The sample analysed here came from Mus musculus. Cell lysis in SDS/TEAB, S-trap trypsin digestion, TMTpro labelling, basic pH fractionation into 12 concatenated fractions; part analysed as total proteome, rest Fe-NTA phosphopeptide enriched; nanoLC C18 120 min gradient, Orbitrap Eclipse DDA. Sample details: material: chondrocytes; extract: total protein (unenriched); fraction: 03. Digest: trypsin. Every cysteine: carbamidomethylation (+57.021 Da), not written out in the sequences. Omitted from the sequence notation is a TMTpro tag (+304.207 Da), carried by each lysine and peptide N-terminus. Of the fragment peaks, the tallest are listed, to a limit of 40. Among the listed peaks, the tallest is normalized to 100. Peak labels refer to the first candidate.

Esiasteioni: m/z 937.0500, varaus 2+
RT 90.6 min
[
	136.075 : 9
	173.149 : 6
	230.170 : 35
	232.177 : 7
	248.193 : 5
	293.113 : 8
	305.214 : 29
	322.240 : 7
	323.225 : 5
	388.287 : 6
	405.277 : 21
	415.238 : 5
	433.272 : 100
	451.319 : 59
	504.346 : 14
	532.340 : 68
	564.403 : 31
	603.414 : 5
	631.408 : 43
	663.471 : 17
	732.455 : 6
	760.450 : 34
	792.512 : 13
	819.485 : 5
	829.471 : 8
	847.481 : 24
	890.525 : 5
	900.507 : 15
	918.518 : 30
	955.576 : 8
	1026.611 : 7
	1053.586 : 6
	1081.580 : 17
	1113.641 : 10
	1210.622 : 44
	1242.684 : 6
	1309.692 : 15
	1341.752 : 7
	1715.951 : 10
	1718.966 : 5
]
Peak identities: nothing assigned
Leading candidate: unknown